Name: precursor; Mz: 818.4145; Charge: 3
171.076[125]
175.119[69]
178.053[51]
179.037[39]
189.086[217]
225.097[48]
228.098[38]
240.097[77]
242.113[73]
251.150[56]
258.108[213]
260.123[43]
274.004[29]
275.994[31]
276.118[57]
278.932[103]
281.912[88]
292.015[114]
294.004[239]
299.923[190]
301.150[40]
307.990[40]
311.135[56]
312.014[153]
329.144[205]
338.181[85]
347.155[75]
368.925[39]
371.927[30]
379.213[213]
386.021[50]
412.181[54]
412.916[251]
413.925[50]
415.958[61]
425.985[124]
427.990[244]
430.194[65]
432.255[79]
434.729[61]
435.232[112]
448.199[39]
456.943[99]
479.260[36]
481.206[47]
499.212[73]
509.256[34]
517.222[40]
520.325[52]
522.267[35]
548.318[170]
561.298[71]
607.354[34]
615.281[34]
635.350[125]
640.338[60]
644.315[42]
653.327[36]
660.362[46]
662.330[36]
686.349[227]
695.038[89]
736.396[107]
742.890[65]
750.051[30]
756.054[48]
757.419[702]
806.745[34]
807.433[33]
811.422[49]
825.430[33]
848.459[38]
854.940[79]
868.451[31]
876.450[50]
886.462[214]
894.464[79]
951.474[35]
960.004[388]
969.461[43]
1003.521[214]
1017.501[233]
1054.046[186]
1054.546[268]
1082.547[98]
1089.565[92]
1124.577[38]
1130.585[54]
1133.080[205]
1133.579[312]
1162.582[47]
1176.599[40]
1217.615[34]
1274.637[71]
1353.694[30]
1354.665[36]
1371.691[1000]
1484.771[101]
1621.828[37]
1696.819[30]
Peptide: TSSATSPISHLPGSLMEPVEKER
Conf.: very strong
Mods: none
Chemical formula: C104H173N29O37S
Calculated mass: 2452.2268 Da
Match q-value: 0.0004
Protein match: FAST kinase domain-containing protein 4 (TBRG4, Q969Z0)
Residues: 40-62
Species: Homo sapiens
Measured neutral mass: 2452.222 Da
Termini: one end was not made by the enzyme
Order not fixed by the main ion series: P7-I8, K21-E22
Matched peaks: y_12 (1371.691) | y_6 (757.419) | y_17++ (960.004) | y_21++ isotope (1133.579) | a_11 (1054.546) | y_8 (1017.501) | y_12++ (686.349) | b_2 (189.086) | y_7 (886.462) | y_18++ (1003.521) | b_3-H2O (258.108) | y_6++ (379.213) | y_21++ (1133.080) | b_4-H2O (329.144) | y_19++ (1054.046) | int. PISHL (548.318) | b_2-H2O (171.076) | int. PISH (435.232) | y_13 (1484.771) | b_11 (1082.547) | y_20++ (1089.565) | int. ISH (338.181) | y_3 (432.255) | y_15++ (854.940) | b_4 (347.155) | int. PGS (242.113) | y_4 (561.298) | y_11 (1274.637) | y_1 (175.119) | y_13++ (742.890) | b_5-H2O (430.194) | y_7-H2O++ (434.729) | b_3 (276.118) | int. HL (251.150) | y_9 (1130.585) | y_14++ (811.422) | int. SH (225.097) | y_5 (660.362) | int. SAT (260.123) | b_10 (969.461) | b_6-H2O (517.222) | y_22++ (1176.599) | b_5 (448.199) | y_14 (1621.828) | b_14++ (662.330) | y_12-NH3 (1354.665) | b_14-H2O++ (653.327) | y_8++ (509.256) | int. PGSLME (615.281) | y_10 (1217.615) | y_7-H2O (868.451) | b_17 (1696.819)

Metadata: Species listed for the study: Homo sapiens and Mus musculus. Protease used: trypsin. Instrument: Q Exactive.